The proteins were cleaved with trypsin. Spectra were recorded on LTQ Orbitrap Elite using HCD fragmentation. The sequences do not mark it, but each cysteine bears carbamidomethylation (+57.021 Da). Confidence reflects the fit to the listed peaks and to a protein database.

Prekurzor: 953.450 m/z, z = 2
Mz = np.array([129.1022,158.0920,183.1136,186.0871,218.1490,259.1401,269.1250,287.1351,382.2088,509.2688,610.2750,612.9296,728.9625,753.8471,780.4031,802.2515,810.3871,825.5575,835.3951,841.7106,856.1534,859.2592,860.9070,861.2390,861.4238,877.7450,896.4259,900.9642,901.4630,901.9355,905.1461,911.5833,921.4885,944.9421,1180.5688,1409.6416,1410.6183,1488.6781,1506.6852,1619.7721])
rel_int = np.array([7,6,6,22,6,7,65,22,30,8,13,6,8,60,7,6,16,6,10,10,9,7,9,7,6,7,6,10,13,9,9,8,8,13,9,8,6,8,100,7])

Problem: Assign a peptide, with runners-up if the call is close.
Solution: {"NATLPGGDIDGDRDGYAAK": "high, 99%"}

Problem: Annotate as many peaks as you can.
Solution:
218.1490	y_2
509.2688	y_5
780.4031	y_7
1180.5688	y_11
1409.6416	y_14
1506.6852	y_15
753.8471	y_15++
1619.7721	y_16
810.3871	y_16++
860.9070	y_17++
896.4259	y_18++
186.0871	b_2
287.1351	b_3
129.1022	y_1-H2O
1488.6781	y_15-H2O
269.1250	b_3-H2O
382.2088	b_4-H2O
158.0920	a_2
259.1401	a_3
944.9421	p-NH3++

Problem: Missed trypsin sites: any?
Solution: Yes; the enzyme missed 1, after R13.

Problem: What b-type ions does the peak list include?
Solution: b2 and b3.

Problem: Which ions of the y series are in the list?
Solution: y2, y5, y7, y11, y14, y15, y16, y17 and y18.

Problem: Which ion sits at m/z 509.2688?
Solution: At m/z 509.2688: y_5, corresponding to the last 5 residues (GYAAK), charge 1+.